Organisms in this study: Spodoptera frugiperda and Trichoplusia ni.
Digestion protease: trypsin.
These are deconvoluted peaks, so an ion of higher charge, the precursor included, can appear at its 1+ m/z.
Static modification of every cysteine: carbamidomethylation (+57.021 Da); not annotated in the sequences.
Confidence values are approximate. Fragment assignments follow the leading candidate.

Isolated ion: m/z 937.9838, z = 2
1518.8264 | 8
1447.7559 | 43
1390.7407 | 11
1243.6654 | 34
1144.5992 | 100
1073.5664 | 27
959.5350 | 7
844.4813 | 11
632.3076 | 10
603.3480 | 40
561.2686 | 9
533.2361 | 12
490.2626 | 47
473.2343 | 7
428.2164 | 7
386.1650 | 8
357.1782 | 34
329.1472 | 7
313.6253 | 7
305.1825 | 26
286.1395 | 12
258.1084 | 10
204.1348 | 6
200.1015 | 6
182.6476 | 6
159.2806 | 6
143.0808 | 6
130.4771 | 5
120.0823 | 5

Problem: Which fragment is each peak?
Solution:
120.0823 imm. F
143.0808 b2
204.1348 y2
286.1395 int(AVD)
305.1825 y3
357.1782 b4
428.2164 b5
473.2343 y5-NH3
490.2626 y5
603.3480 y6
632.3076 b7
844.4813 y8
1073.5664 y10
1144.5992 y11
1243.6654 y12
1390.7407 y13
1447.7559 y14

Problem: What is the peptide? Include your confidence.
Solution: AAVDAGFVANDLQIGQTGK [0.99]

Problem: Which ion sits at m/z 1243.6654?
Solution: m/z 1243.6654 is y12: the last 12 residues (VANDLQIGQTGK), charge 1+.

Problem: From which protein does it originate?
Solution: Electron transfer flavoprotein subunit alpha (LOC118277287, A0A9R0EQC3, Spodoptera frugiperda), residues 250 to 268 (other genes whose proteins hold it: 2).

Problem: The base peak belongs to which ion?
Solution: You are looking at y11 at m/z 1144.5992, which corresponds to the last 11 residues (ANDLQIGQTGK), charge 1+.

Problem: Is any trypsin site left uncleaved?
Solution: None were missed.